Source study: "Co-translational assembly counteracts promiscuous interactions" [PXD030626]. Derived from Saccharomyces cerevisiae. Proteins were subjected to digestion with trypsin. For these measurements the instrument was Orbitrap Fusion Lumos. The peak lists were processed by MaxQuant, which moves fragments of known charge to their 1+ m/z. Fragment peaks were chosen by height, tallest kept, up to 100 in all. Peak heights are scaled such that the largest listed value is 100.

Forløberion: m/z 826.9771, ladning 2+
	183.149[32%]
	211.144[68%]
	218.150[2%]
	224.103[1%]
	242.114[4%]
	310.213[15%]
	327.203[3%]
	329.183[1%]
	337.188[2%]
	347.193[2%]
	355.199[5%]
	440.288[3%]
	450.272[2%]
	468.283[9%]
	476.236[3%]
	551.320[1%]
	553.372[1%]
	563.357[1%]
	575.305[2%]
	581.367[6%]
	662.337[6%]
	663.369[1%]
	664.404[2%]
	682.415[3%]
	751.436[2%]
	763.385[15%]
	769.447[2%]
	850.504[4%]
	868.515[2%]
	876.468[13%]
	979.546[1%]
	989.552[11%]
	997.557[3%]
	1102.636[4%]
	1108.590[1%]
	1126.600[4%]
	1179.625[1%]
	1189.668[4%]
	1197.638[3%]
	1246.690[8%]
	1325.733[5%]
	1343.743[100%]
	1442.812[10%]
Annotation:
mz,ion
218.150,y2 +AK
347.193,y3 +E
476.236,y4 +E
575.305,y5 +V
662.337,y6 +S
763.385,y7 +T
876.468,y8 +I
989.552,y9 +L
1102.636,y10 +L
1189.668,y11 +S
1246.690,y12 +G
1343.743,y13 +P
1442.812,y14 +V
211.144,b2 +PL
310.213,b3 +V
551.320,b6 +PGS
664.404,b7 +L
329.183,y3-H2O
1325.733,y13-H2O
663.369,y13-H2O 2+
769.447,y15-H2O 2+
183.149,a2
224.103,PGS-H2O internal
242.114,PGS internal
355.199,PGSL internal
468.283,PGSLL internal
581.367,PGSLLI internal
Possible peptides:
#1 PLVPGSLLITSVEEAK | 0.99
Chemical formula: C75H129N17O24
Calculated mass: 1651.9396 Da
Mass error: +0.0 ppm
Intensity explained: 90%
Bonds covered: 13 of 15
Specificity: one end was not made by the enzyme